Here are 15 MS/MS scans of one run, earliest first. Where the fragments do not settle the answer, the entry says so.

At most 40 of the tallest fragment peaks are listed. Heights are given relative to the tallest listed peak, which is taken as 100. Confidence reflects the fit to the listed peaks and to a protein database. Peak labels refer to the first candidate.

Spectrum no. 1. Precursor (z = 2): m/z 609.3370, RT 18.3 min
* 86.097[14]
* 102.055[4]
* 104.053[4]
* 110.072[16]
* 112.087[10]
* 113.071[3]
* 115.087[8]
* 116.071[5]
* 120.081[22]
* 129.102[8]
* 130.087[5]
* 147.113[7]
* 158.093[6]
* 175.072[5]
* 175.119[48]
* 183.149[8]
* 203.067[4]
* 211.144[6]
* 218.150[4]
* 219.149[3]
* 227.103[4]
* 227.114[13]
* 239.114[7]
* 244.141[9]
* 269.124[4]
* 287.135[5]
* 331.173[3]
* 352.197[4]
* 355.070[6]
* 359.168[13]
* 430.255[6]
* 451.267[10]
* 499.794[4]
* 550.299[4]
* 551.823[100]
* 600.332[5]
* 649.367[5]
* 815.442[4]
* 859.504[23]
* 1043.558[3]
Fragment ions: 86.097 imm L/I, 102.055 imm E, 112.087 imm R-17, 120.081 imm F, 158.093 y1-17, 175.072 a2, 175.119 y1, 183.149 internal PI-28, 203.067 b2, 211.144 internal PI, 244.141 internal SR, 287.135 y2-17, 331.173 a3, 359.168 b3, 430.255 y7^2+, 499.794 y8-17^2+, 550.299 y4, 551.823 y9^2+, 600.332 precursor-18^2+, 649.367 y5, 815.442 b7, 859.504 y7, 1043.558 b9
Candidates:
1. DSRPIVFVER (0.99)
Mods: none | Elemental formula: C54H88N16O16 | Residues the ladder does not order: P4-I5, V8-E9

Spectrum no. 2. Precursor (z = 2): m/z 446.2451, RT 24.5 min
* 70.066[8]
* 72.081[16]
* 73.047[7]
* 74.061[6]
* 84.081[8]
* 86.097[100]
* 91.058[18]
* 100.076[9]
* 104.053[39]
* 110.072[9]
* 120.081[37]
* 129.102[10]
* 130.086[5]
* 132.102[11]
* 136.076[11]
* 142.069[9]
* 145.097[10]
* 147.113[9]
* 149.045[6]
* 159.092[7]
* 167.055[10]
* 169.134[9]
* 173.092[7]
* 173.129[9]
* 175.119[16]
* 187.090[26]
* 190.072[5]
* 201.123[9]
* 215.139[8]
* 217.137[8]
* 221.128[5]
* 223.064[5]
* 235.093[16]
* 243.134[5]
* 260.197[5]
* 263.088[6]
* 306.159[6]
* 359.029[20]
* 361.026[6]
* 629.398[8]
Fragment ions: 72.081 imm V, 86.097 imm L/I, 104.053 imm M, 175.119 y1, 235.093 a2, 263.088 b2, 629.398 y5
Candidates:
1. MMLEVIR (0.70)

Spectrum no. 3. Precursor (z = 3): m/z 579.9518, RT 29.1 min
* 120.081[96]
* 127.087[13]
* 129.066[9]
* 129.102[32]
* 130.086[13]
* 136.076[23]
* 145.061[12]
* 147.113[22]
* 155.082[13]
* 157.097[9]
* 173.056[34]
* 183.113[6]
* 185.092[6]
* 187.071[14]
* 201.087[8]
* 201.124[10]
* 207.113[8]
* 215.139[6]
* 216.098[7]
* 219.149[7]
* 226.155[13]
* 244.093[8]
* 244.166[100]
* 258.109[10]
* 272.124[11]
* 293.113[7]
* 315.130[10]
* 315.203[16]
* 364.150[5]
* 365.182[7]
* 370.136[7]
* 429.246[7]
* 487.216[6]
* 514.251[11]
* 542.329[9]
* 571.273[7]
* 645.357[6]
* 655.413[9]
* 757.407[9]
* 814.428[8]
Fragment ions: 120.081 imm F, 127.087 internal GP-28, 129.066 b2, 129.102 y1-18, 130.086 y1-17, 136.076 imm Y, 147.113 y1, 155.082 internal GP, 157.097 internal VG, 183.113 internal SL-18, 185.092 internal PS, 187.071 internal GE, 201.087 internal EA, 201.124 internal SL, 215.139 internal LT, 226.155 y2-18, 244.093 internal GGE, 244.166 y2, 258.109 internal GEA, 293.113 internal YE, 315.130 b4, 364.150 internal EAY, 514.251 internal PSLTD, 757.407 y7, 814.428 y8
Candidates:
1. AGGEAYEFVGPSLTDPK (0.90)
Mods: none | Elemental formula: C78H116N18O27 | Residues the ladder does not order: A1-G2, G3-E4, A5-V9, P11-D15

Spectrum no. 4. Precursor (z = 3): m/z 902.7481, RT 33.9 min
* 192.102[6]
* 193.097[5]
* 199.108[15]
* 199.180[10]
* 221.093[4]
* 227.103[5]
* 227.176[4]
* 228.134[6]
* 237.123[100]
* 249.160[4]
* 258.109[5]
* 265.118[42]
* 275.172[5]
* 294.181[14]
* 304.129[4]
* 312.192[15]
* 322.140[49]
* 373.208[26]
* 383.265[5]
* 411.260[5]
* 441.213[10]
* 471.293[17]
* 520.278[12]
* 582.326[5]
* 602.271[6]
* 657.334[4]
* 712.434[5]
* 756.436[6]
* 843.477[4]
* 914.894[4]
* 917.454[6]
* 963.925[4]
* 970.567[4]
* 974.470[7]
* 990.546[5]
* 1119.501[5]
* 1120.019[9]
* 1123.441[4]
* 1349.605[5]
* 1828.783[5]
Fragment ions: 193.097 internal YG-28, 199.108 internal PT, 221.093 internal YG, 227.103 internal PE, 237.123 a2, 265.118 b2, 294.181 internal PTI-18, 304.129 b3-18, 312.192 internal PTI, 322.140 b3, 373.208 y3, 411.260 internal PTIV, 520.278 y4, 657.334 y5, 917.454 y7, 963.925 y16^2+, 974.470 y8, 1119.501 y19^2+
Candidates:
1. TYGFPTIVTNC[Carbamidomethyl]SNNYGPYHFPEK (0.90)
Mods: carbamidomethylation on C11 | Elemental formula: C124H172N30O37S | Residues the ladder does not order: T1-Y2, P5-I7, V8-Y15, P17-Y18, P21-K23

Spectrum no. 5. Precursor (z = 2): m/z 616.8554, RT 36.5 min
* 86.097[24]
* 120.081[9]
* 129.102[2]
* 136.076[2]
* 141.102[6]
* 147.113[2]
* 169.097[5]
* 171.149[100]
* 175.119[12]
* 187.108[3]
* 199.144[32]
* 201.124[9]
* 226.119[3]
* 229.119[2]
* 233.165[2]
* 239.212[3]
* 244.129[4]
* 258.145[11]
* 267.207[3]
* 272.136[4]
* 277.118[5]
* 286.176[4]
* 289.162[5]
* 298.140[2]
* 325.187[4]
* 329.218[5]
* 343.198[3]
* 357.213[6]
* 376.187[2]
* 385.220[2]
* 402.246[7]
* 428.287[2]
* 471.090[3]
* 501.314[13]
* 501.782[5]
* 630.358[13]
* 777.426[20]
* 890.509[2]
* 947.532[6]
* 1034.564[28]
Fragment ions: 86.097 imm L/I, 120.081 imm F, 169.097 internal VS-18, 171.149 a2, 175.119 y1, 187.108 internal VS, 199.144 b2, 201.124 internal EV-28, 226.119 internal VSG-18, 229.119 internal EV, 244.129 internal VSG, 258.145 internal SGL, 272.136 y2-17, 277.118 internal FE, 286.176 b3, 289.162 y2, 325.187 b4-18, 343.198 b4, 357.213 internal VSGL, 376.187 internal FEV, 385.220 y3-17, 402.246 y3, 501.314 y4, 630.358 y5, 777.426 y6, 890.509 y7, 947.532 y8, 1034.564 y9
Candidates:
1. VVSGLFEVLNR (0.99)
Mods: none | Elemental formula: C56H93N15O16 | Residues the ladder does not order: none

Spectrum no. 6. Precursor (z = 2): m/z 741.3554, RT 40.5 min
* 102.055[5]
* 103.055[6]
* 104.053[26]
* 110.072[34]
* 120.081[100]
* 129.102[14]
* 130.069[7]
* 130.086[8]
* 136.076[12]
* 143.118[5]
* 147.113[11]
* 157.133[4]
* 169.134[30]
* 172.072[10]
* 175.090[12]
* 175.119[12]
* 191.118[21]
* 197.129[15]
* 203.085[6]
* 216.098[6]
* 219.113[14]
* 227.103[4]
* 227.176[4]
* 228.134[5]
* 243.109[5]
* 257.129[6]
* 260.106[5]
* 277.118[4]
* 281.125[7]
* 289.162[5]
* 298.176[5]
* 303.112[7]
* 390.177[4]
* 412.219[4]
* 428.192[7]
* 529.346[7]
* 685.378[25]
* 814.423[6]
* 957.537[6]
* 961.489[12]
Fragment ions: 102.055 imm E, 104.053 imm M, 120.081 imm F, 172.072 internal NG, 175.119 y1, 191.118 a2, 219.113 b2, 227.103 internal EP, 243.109 internal ANG, 277.118 internal FE, 289.162 y2, 303.112 internal NGM, 390.177 b4, 685.378 y5, 814.423 y6, 961.489 y7
Candidates:
1. FANGMFEPLWNR (0.99)
Mods: none | Elemental formula: C69H96N18O17S | Residues the ladder does not order: F1-A2, N3-G4, P8-W10

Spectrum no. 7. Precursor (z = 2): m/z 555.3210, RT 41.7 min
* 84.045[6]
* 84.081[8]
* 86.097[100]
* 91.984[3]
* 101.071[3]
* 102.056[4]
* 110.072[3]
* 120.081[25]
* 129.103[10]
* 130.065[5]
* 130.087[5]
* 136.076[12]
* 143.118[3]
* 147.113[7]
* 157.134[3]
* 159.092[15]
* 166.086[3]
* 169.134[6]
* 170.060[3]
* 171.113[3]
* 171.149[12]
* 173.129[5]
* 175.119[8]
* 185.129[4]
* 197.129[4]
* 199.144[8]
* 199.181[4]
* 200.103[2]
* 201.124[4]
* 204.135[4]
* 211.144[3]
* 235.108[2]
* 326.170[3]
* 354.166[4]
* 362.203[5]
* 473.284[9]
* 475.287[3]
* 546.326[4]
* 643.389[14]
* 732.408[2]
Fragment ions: 84.045 a1, 86.097 imm L/I, 101.071 imm Q, 102.056 imm E, 143.118 internal IG-28, 157.134 internal LA-28, 171.113 internal IG, 175.119 y1, 185.129 internal LA, 200.103 internal AQ, 326.170 a3, 354.166 b3, 473.284 y4, 643.389 y6
Candidates:
1. [Gln->pyro-Glu]-QEIIGLAQVR (0.90)
Mods: cyclisation to pyroglutamate on the N-terminus | Elemental formula: C49H84N14O15 | Residues the ladder does not order: Q1-I3, G5-L6, A7-V9

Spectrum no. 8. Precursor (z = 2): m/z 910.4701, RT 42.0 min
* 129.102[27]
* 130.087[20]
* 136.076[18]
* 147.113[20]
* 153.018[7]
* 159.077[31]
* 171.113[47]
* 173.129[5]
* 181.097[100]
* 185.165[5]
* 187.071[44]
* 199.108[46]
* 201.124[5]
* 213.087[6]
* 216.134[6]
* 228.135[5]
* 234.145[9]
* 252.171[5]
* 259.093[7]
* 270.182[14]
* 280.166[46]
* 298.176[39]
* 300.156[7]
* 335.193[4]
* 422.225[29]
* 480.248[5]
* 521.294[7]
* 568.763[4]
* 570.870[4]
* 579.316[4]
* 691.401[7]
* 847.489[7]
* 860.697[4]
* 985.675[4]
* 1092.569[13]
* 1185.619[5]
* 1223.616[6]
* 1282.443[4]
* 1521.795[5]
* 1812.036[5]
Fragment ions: 129.102 y1-18, 130.087 y1-17, 147.113 y1, 159.077 a2, 187.071 b2, 216.134 y2-18, 228.135 internal GVA, 234.145 y2, 270.182 internal VAV, 280.166 internal PTV-18, 298.176 internal PTV, 300.156 b3, 335.193 y3, 422.225 y4, 480.248 b5-18, 521.294 y5, 579.316 b6-18, 691.401 y7, 847.489 y9, 1092.569 y12, 1223.616 y13
Candidates:
1. DALPTVMGGMGVAVVSTSK (0.99)
Mods: none | Elemental formula: C77H134N20O26S2 | Residues the ladder does not order: D1-A2, P4-V6, G8-M10, G11-V12, A13-V14

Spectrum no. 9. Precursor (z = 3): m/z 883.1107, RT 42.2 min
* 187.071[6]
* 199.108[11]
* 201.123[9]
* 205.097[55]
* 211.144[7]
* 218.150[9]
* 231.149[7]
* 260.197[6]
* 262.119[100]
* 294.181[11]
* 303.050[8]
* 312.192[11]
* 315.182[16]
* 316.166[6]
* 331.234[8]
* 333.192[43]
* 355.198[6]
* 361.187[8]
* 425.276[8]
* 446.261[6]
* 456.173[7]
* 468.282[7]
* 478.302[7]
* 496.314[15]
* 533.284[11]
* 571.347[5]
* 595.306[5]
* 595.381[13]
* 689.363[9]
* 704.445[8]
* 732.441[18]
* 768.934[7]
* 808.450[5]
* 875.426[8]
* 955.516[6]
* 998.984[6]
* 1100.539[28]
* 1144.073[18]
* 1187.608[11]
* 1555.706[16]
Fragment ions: 187.071 internal GE, 199.108 internal PT, 201.123 y2-17, 205.097 b2, 218.150 y2, 262.119 b3, 294.181 internal PTL-18, 312.192 internal PTL, 331.234 y3, 333.192 a4, 355.198 internal GVPT, 361.187 b4, 425.276 internal PTLL, 446.261 y4, 456.173 internal PEND, 496.314 internal PTLLA, 595.381 internal PTLLAV, 689.363 y6, 875.426 y8, 1100.539 y10, 1144.073 y21^2+, 1555.706 y14
Candidates:
1. GFGVPTLLAVHPENDPQGEGWDIAK (0.90)
Mods: none | Elemental formula: C120H179N31O37 | Residues the ladder does not order: G1-F2, P5-H11, P12-D15, P16-Q17, G18-E19, G20-W21, A24-K25

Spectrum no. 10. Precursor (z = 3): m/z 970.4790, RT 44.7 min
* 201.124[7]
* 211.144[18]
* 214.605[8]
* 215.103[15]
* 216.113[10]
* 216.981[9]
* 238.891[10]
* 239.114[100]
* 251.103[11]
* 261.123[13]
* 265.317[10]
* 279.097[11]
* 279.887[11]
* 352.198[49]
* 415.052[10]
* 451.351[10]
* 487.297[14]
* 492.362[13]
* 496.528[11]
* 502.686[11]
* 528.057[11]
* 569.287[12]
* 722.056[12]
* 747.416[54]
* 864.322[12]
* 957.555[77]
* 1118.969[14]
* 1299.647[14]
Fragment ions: 211.144 internal PL, 215.103 internal VD, 239.114 b2, 251.103 internal YS, 261.123 internal PY, 279.097 internal DY, 352.198 b3, 487.297 y4, 747.416 y6, 957.555 y8
Candidates:
1. THLTLVDDYDYSNGWATPLPYAQIR (0.60)

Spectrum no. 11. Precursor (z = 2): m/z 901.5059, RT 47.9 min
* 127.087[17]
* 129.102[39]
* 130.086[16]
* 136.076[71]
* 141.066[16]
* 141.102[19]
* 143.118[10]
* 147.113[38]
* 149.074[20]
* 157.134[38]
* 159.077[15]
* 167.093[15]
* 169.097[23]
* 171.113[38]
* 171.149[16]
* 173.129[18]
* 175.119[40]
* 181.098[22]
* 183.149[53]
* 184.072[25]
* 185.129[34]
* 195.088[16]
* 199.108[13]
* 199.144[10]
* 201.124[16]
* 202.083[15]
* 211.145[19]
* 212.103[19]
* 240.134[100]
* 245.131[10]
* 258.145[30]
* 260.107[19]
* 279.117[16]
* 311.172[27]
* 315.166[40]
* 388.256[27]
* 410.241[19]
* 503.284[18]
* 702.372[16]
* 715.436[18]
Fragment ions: 129.102 y1-18, 130.086 y1-17, 141.066 b2-18, 147.113 y1, 159.077 b2, 240.134 b3-18, 258.145 b3, 388.256 y4, 410.241 b5-18, 503.284 y5, 715.436 y7
Candidates:
1. GTVVAIENGFVLVDAGLK (0.90)
Mods: none | Elemental formula: C82H136N20O25 | Residues the ladder does not order: G1-T2, V4-V11, L12-V13, A15-L17

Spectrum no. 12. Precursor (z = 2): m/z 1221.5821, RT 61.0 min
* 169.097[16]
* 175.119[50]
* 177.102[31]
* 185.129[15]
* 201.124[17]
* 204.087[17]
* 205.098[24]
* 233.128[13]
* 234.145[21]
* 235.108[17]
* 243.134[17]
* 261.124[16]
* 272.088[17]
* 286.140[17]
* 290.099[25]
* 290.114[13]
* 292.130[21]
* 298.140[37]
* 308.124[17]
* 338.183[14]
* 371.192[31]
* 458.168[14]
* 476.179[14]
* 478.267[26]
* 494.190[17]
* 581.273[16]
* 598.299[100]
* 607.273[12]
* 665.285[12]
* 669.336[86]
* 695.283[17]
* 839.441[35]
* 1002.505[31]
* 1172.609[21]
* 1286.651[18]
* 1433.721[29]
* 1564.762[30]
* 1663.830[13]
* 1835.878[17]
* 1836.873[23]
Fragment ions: 169.097 internal AP, 175.119 y1, 177.102 a2, 185.129 internal IA, 205.098 b2, 233.128 internal PY-28, 235.108 internal FS, 261.124 internal PY, 272.088 internal SSD-18, 286.140 internal DIG, 290.099 internal SSD, 292.130 b3, 338.183 y2, 476.179 b5-18, 494.190 b5, 581.273 y4-17, 598.299 y4, 607.273 b6, 669.336 y5, 839.441 y7, 1002.505 y8, 1172.609 y10, 1286.651 y11, 1433.721 y12, 1564.762 y13, 1663.830 y14, 1835.878 y16, 1836.873 y16 isotope
Candidates:
1. GFSSDIGDVMFNGLYGIAPYYR (0.99)
Mods: none | Elemental formula: C113H160N26O33S | Residues the ladder does not order: G1-F2, S4-D5, G7-D8, G13-L14, G16-I17, P19-Y20

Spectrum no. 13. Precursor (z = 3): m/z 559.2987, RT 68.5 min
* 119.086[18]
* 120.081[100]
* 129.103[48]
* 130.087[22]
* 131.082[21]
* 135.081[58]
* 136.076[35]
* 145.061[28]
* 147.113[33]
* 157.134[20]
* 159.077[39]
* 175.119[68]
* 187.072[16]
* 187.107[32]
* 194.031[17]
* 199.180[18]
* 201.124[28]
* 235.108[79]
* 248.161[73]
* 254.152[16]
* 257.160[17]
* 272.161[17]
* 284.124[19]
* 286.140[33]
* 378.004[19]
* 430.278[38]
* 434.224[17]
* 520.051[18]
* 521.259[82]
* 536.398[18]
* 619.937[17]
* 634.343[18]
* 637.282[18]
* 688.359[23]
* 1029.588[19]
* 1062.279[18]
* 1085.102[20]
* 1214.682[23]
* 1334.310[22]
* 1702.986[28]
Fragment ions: 129.103 y1-18, 130.087 y1-17, 145.061 a2, 147.113 y1, 248.161 y2, 254.152 internal SAL-18, 272.161 internal SAL, 286.140 b3, 434.224 y4, 521.259 y5, 634.343 y6, 688.359 y7-17
Candidates:
1. DGIDVSALISALSGETK (0.90)
Mods: none | Elemental formula: C71H122N18O28 | Residues the ladder does not order: D1-I3, D4-A11, G14-E15

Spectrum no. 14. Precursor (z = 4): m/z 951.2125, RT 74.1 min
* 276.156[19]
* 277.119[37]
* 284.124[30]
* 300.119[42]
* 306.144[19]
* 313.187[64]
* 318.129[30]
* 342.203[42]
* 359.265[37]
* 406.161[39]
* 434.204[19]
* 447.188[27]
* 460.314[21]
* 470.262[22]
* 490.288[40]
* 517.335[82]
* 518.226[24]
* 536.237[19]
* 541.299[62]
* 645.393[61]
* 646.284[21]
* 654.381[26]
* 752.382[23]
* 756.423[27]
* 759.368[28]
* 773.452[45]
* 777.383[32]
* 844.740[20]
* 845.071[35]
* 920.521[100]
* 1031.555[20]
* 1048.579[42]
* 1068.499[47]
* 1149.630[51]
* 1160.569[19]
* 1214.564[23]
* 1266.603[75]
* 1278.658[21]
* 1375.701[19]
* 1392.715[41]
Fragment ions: 276.156 y2, 284.124 internal PDA, 300.119 internal SDP, 313.187 internal IQA, 342.203 b3, 434.204 y7^2+, 470.262 b4, 490.288 y4, 541.299 b5, 654.381 b6, 752.382 y6, 844.740 y21^3+, 845.071 y21^3+ isotope, 1068.499 y17^2+, 1160.569 y19^2+, 1214.564 y10, 1266.603 y21^2+
Candidates:
1. DIIQALLEDGSDPDALYEIEHHLFAEDFDTLEK (0.90)
Mods: none | Elemental formula: C170H253N39O60 | Residues the ladder does not order: D1-I3, L7-D12, P13-D14, A15-L16, Y17-L23, F24-E26, F28-D29, T30-L31, E32-K33

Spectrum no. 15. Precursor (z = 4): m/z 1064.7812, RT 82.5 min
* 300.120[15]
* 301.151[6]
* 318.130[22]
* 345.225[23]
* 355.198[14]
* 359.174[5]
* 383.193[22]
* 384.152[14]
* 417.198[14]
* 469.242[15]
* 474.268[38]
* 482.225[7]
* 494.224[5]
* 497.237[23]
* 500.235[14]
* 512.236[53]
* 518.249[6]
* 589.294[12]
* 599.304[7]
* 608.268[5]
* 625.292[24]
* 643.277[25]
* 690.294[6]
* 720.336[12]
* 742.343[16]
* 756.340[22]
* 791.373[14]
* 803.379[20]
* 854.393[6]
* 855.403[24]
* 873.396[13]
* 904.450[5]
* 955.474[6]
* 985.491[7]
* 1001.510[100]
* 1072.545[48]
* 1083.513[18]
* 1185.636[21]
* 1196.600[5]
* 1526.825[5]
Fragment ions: 300.120 b3-18, 318.130 b3, 345.225 y3, 359.174 internal QMV, 383.193 internal PEGV, 384.152 internal PGDN, 417.198 b4, 474.268 y4, 497.237 internal PGDNI, 500.235 b5-18, 512.236 internal PEGVE, 518.249 b5, 589.294 y5, 625.292 internal PGDNIQ, 643.277 internal PEGVEM, 690.294 b7, 720.336 y6, 791.373 y7, 803.379 b8, 904.450 y8, 985.491 b10-18, 1001.510 y9, 1072.545 y10, 1185.636 y11, 1526.825 y14
Candidates:
1. TTDVTGDISLPEGVEMVMPGDNIQMVVELIAPIAMDEGLR (0.90)
Mods: none | Elemental formula: C182H303N45O63S4 | Residues the ladder does not order: T1-D3, G6-D7, S9-V26, V27-L29, G38-R40

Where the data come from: The specimen is from Vibrio anguillarum. Cultures in LB with 2% salt (LBs20) at 25°C harvested at several OD600 values or grown in M9va with salmon serum; pellet and secretome separated, bead homogenization, TCA precipitation, trypsin digestion, nanoLC-MS/MS on Ultimate 3000 with Q Exactive. The peptides come from proteins digested with trypsin. The instrument in this experiment was Q Exactive; ions were fragmented by HCD.